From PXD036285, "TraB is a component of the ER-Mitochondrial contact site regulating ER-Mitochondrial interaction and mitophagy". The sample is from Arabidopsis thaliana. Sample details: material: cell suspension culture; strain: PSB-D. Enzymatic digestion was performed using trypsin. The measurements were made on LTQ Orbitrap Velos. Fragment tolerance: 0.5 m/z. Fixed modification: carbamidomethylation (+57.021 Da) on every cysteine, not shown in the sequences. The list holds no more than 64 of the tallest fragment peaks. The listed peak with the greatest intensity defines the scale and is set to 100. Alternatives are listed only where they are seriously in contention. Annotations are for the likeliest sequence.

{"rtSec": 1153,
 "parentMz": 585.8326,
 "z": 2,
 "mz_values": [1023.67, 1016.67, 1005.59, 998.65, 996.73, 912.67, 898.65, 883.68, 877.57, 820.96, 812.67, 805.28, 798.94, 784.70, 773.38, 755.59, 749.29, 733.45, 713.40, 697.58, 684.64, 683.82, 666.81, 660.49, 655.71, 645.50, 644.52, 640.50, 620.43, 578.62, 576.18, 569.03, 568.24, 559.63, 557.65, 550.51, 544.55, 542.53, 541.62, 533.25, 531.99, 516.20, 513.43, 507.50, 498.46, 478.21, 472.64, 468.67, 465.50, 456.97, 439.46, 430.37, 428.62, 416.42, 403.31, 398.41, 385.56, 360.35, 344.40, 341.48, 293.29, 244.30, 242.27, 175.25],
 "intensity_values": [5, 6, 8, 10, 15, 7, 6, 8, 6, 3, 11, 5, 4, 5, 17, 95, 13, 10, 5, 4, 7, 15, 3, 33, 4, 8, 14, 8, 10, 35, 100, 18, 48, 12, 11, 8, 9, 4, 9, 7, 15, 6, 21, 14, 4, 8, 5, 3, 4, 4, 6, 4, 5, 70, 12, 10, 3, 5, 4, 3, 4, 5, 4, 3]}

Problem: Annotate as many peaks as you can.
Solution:
* 175.25 = y1
* 416.42 = y3
* 644.52 = y5
* 465.50 = y7(2+)
* 242.27 = b2
* 398.41 = b3
* 640.50 = b5
* 755.59 = b6
* 883.68 = b7
* 996.73 = b8
* 513.43 = y4-18
* 912.67 = y7-17

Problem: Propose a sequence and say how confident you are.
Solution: LQRELDQLR
Posterior probability: 0.99

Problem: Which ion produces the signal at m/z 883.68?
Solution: Identity of m/z 883.68: b7 - the first 7 residues (LQRELDQ), charge 1+.

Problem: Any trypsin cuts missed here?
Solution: The chain stayed uncut after R3, which makes 1.

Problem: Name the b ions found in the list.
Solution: b2, b3, b5, b6, b7 and b8.

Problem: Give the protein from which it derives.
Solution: Vesicle-associated protein 1-1 (PVA11, Q8VZ95), residues 215 to 223; number of other genes with the same peptide: 2.